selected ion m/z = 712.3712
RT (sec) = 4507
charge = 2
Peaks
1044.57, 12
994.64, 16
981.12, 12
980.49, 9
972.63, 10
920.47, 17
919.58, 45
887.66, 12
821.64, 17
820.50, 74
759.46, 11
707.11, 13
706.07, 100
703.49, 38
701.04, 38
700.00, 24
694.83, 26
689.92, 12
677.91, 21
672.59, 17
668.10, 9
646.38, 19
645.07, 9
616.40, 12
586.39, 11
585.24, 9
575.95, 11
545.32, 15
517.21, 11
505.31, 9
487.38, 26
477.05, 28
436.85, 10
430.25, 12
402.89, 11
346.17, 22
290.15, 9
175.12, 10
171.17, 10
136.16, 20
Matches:
1. GGYGGLVGFELAAGR	99%
Formula: C64H98N18O19; Mass error: +1.6 ppm; Share of listed intensity explained: 37%; Bond coverage: 6 of 14; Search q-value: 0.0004; Observed mass: 1422.728 Da; Order not shown by the fragments: G1-G4, G5-L6, G8-F9, L11-G14
Annotated peaks:
y1	175.12
y5	487.38
y6	616.40
y8	820.50
y9	919.58
y11(2+)	545.32
b6	505.31
b7-H2O	586.39
prec-H2O(2+)	703.49
immonium Y	136.16
y8 13C	821.64
y9 13C	920.47

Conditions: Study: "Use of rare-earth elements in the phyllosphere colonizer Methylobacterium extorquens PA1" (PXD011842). The sample is from Methylorubrum extorquens PA1. The sample: strain: PA1; material: bacterial cells; setting: in planta (Arabidopsis thaliana phyllosphere). Proteins were subjected to digestion with trypsin. Tandem mass spectra were obtained on Orbitrap Fusion by means of HCD fragmentation. MS2 resolution: low (0.5 m/z tolerance).